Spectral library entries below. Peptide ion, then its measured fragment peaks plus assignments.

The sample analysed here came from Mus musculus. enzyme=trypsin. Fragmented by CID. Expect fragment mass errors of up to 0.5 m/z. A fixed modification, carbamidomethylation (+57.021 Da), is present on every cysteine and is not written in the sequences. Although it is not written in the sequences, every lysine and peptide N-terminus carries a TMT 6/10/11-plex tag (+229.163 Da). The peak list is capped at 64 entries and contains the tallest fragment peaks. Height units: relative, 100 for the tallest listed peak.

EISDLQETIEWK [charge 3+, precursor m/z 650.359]
621.01	100 = b9-H2O²⁺
694.47	78 = b10²⁺
629.94	67 = b9²⁺
787.59	49 = b11²⁺
691.17	44 = y3
562.24	39 = y2
376.18	36 = y1
692.25	19 = y3 M+1
639.77	17
573.35	16 = b8²⁺
563.18	13 = y2 M+1
644.49	12 = parent-H2O³⁺
564.27	10
377.14	10 = y1 M+1
685.48	4 = b10-H2O²⁺
605.64	3
616.03	3
773.32	3
1044.17	3 = b7
804.19	3 = y4
522.70	3 = b7²⁺
638.50	3 = y8²⁺
453.33	3 = y5²⁺
693.15	2
1388.38	2 = b10 M+1
805.35	2
674.16	2
1387.40	2 = b10
915.26	2 = b6
607.43	2
337.34	2
346.22	2
641.54	2
789.05	2
344.10	2
1145.33	2
1045.50	2
1146.41	2
643.03	2
673.21	2
402.77	2
635.72	1
1258.47	1
624.33	1
600.95	1
642.25	1
375.31	1
559.15	1
611.82	1
634.14	1
458.16	1
625.99	1
Chance of being right: 0.99

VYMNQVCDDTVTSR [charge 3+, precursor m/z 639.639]
482.87	100
953.09	58 = y8
573.40	57
627.84	51
771.30	48
433.34	46
880.25	42
768.96	42 = b11-H2O²⁺
633.79	39 = parent-H2O³⁺
954.31	37
881.99	34
881.19	34
772.21	32
376.21	27
363.08	27 = y3
604.75	25
477.09	23 = y8²⁺
463.27	23
865.21	22 = b5
780.56	21
728.57	21 = b10²⁺
828.63	18 = b12²⁺
777.98	18 = b11²⁺
631.17	18
618.51	18
714.51	17
816.10	17
793.20	16 = y7
678.19	15 = y6
613.48	14
526.74	14 = y9²⁺
562.39	14
866.26	13 = b5 M+1
593.62	13
474.18	13 = b2-H2O
563.15	12
964.22	12 = b6
377.55	12
594.27	11
844.38	10
468.51	10
965.17	10
773.20	9
872.57	9
731.15	9
602.11	8
492.02	8 = b2
607.98	8
623.16	8 = b3
737.11	7 = b4
462.17	7 = y4
619.80	7
460.28	7
477.84	7
491.15	7
862.91	7 = b13-H2O²⁺
918.17	6
805.17	6
230.22	6
1052.16	6 = y9
871.39	6
692.09	5
705.49	5
845.13	5
Chance of being right: 0.99